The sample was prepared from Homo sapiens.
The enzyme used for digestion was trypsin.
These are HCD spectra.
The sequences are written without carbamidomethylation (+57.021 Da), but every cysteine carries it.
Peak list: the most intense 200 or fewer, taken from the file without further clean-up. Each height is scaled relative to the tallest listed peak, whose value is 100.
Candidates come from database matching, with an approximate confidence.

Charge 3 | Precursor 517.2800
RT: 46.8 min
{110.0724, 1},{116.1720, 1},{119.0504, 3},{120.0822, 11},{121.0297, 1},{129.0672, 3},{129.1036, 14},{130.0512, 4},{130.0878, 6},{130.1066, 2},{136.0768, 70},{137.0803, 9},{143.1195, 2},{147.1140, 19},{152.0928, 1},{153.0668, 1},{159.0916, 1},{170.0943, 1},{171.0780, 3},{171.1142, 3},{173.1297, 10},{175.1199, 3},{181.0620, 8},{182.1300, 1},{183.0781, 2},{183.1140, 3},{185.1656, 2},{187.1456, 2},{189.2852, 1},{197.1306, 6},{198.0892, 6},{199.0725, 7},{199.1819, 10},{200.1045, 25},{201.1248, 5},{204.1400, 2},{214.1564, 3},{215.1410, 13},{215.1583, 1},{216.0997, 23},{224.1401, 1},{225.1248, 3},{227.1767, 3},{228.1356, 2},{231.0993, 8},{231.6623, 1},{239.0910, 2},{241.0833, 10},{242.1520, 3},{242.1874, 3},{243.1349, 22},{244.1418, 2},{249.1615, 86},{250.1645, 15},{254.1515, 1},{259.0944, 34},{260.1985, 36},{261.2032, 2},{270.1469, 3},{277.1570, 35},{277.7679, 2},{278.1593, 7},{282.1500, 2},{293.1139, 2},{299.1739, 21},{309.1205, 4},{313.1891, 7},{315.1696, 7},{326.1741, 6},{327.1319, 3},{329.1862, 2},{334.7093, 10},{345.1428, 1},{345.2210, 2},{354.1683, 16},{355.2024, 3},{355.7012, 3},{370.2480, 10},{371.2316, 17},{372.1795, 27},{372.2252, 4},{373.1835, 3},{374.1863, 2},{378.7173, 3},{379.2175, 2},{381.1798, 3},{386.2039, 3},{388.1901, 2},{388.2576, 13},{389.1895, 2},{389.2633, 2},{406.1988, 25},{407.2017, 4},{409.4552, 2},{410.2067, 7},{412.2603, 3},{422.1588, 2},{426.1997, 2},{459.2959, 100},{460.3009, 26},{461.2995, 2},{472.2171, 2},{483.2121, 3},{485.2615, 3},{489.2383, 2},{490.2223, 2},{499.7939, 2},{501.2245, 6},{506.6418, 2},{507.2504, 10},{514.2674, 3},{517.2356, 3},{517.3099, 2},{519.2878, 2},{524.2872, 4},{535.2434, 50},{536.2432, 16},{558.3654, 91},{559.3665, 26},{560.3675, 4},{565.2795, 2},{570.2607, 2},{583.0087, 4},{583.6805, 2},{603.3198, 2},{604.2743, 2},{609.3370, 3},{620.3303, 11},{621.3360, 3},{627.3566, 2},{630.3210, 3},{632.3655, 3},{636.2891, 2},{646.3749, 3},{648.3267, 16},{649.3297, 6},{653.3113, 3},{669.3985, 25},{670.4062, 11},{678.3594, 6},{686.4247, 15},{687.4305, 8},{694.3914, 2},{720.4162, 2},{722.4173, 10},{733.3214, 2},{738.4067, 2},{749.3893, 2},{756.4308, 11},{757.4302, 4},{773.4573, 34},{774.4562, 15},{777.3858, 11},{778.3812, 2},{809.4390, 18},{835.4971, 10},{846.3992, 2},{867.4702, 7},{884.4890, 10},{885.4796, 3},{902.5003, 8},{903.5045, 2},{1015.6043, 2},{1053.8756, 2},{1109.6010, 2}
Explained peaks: 129.1036: y1-H2O, 130.0878: y1-NH3, 130.1066: y1-H2O M+1, 136.0768: imm(Y), 137.0803: imm(Y) M+1, 143.1195: int VA-CO, 147.1140: y1, 171.1142: int VA, 198.0892: int SQ-H2O, 200.1045: int AQ, 214.1564: int QL-CO, 215.1410: int IE-CO, 216.0997: int SQ, 225.1248: int IE-H2O, 228.1356: int QV, 231.0993: int EE-CO, 241.0833: int EE-H2O, 242.1520: int QL, 242.1874: y2-H2O, 243.1349: int IE, 249.1615: a2, 250.1645: a2 M+1, 259.0944: int EE, 260.1985: y2, 261.2032: y2 M+1, 277.1570: b2, 278.1593: b2 M+1, 299.1739: int QVA, 313.1891: int AQL, 315.1696: int SQV, 327.1319: int ESQ-H2O, 345.1428: int ESQ, 354.1683: int IEE-H2O, 370.2480: y3-H2O, 371.2316: y3-NH3, 372.1795: int IEE, 373.1835: int IEE M+1, 374.1863: int IEE M+2, 378.7173: y7-NH3++, 379.2175: y7-NH3++ M+1, 386.2039: int SQVA, 388.1901: b3-H2O, 388.2576: y3, 389.2633: y3 M+1, 406.1988: b3, 407.2017: b3 M+1, 412.2603: int VAQL, 459.2959: y4, 460.3009: y4 M+1, 485.2615: int IEEL, 501.2245: int EELE, 507.2504: a4, 535.2434: b4, 536.2432: b4 M+1, 558.3654: y5, 559.3665: y5 M+1, 560.3675: y5 M+2, 620.3303: a5, 621.3360: a5 M+1, 630.3210: b5-H2O, 648.3267: b5, 649.3297: b5 M+1, 669.3985: y6-NH3, 670.4062: y6-NH3 M+1, 686.4247: y6, 687.4305: y6 M+1, 756.4308: y7-NH3, 757.4302: y7-NH3 M+1, 773.4573: y7, 774.4562: y7 M+1, 846.3992: b7-H2O, 884.4890: y8-H2O, 885.4796: y8-NH3, 902.5003: y8, 903.5045: y8 M+1
Match: YIEELESQVAQLK
Probability: 99%
Modified residues: none
Elemental formula: C69H112N16O24
Precursor error: +9.4 ppm
From protein: ORC ubiquitin ligase 1 (OBI1, Q5W0B1)
Location: 246-258
Taxon: Homo sapiens